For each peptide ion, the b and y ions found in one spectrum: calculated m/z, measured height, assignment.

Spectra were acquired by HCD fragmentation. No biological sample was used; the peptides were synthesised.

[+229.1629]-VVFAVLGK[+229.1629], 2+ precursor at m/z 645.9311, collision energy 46
329.24	100	b1
376.28	21	y1
428.31	59	b2
433.30	44	y2
546.38	34	y3
575.38	51	b3
645.45	16	y4
646.41	51	b4
716.49	10	y5
745.48	17	b5
858.57	2	b6
863.56	9	y6
915.59	1	b7
962.62	5	y7

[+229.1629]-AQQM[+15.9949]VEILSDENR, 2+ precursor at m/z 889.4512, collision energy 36
175.12	44	y1
289.16	63	y2
301.21	65	b1
418.20	100	y3
429.27	59	b2
533.23	12	y4
557.32	53	b3
620.26	17	y5
704.36	11	b4
733.35	17	y6
803.43	6	b5
846.43	28	y7
932.47	16	b6
975.47	18	y8
1045.55	6	b7
1074.54	19	y9
1221.58	1	y10
1360.70	2	b10

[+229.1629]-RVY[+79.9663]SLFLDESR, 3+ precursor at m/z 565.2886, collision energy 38
175.12	45	y1
193.64	20	b1^2
243.17	8	b2^2
262.15	99	y2
310.16	2	y5^2
364.69	25	b3^2
383.69	2	y6^2
386.27	8	b1
391.19	83	y3
408.20	44	b4^2
464.75	65	b5^2
485.34	2	b2
506.22	67	y4
538.28	64	b6^2
594.82	15	b7^2
619.30	71	y5
652.34	100	b8^2
716.86	16	b9^2
728.37	4	b3
760.37	6	b10^2
766.37	45	y6
815.40	13	b4
879.46	9	y7
928.49	22	b5
966.49	7	y8
1075.55	14	b6
1303.66	3	b8
1308.59	3	y10

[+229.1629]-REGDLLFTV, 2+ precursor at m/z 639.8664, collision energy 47
118.09	3	y1
219.13	9	y2
344.18	100	b4^2
386.27	3	b1
400.73	10	b5^2
457.27	5	b6^2
572.34	2	b3
687.36	35	b4
800.45	8	b5
913.53	3	b6

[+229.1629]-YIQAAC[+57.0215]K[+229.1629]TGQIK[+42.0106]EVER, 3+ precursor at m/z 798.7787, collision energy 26
175.12	92	y1
304.16	39	y2
393.23	44	b1
403.23	43	y3
506.32	45	b2
532.27	14	y4
634.38	34	b3
647.37	55	b7^2
697.90	33	b8^2
702.38	12	y5
705.41	22	b4
726.41	18	b9^2
729.93	13	y10^2
776.45	25	b5
790.44	88	b10^2
809.94	30	y11^2
845.46	29	y12^2
846.98	60	b11^2
880.98	24	y13^2
932.03	33	b12^2
945.01	60	y14^2
996.55	59	b13^2
1000.54	18	y8
1001.55	67	y15^2
1046.09	29	b14^2
1101.59	16	y9
1110.61	100	b15^2

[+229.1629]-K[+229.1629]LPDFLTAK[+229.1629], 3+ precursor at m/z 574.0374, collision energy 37
294.22	12	b1^2
350.76	15	b2^2
376.28	18	y1
399.29	1	b3^2
447.31	14	y2
456.80	100	b4^2
530.33	22	b5^2
548.36	30	y3
586.88	15	b6^2
637.40	6	b7^2
661.44	10	y4
672.92	1	b8^2
700.51	5	b2
808.51	22	y5
912.59	5	b4
923.54	2	y6
1020.59	13	y7
1059.66	2	b5
1133.68	2	y8
1172.74	1	b6

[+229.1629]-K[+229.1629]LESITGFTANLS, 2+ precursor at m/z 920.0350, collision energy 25
219.13	2	y2
333.18	2	y3
404.21	1	y4
505.26	3	y5
565.86	3	b6^2
587.43	2	b1
594.37	3	b7^2
667.91	13	b8^2
700.51	1	b2
718.43	26	b9^2
753.95	34	b10^2
810.97	100	b11^2
829.55	3	b3
867.51	99	b12^2
916.59	1	b4
1029.67	4	b5
1130.72	3	b6
1187.74	1	b7
1334.81	4	b8
1435.86	1	b9

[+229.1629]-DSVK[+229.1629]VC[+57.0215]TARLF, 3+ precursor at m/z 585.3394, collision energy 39
166.09	42	y1
279.17	18	y2
345.20	100	b1
432.23	20	b2
435.27	8	y3
444.78	60	b4^2
494.32	38	b5^2
531.30	14	b3
574.33	41	b6^2
607.36	9	y5
624.85	45	b7^2
660.37	52	b8^2
661.89	13	y9^2
705.41	66	y10^2
767.39	22	y6
866.46	23	y7